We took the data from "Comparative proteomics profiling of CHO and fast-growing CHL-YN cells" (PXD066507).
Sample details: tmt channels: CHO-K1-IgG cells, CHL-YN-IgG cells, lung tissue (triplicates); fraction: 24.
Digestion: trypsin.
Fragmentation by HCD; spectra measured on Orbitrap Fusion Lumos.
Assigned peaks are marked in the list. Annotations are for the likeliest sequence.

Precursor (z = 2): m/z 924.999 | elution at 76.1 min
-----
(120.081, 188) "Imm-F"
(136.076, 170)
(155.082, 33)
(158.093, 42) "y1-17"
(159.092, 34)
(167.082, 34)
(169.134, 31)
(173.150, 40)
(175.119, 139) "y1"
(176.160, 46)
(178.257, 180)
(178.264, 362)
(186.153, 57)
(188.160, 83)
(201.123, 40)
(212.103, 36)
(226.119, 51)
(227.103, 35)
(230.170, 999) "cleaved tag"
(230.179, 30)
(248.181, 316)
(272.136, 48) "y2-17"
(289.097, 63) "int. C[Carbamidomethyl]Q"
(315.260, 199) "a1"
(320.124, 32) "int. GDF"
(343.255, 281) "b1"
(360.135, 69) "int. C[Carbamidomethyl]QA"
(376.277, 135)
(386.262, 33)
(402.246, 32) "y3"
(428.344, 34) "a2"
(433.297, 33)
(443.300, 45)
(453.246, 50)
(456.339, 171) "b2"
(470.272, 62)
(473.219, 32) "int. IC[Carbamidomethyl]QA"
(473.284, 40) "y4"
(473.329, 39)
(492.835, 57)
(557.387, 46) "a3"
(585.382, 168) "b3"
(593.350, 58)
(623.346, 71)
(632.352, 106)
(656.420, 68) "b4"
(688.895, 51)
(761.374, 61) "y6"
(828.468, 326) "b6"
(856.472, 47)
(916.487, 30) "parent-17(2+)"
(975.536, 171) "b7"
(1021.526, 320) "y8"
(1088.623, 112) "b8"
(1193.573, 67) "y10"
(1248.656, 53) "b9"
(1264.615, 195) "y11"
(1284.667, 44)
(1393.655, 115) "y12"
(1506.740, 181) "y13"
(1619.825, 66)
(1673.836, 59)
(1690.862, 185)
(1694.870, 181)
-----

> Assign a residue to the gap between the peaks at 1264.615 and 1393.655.
It works out to 129.040, which fits glutamate (E) (residue mass 129.043).

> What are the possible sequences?
* [TMT6plex]-LLEAGDFIC[Carbamidomethyl]QALNR: 0.99

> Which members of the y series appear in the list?
y1, y3, y4, y6, y8, y10, y11, y12 and y13.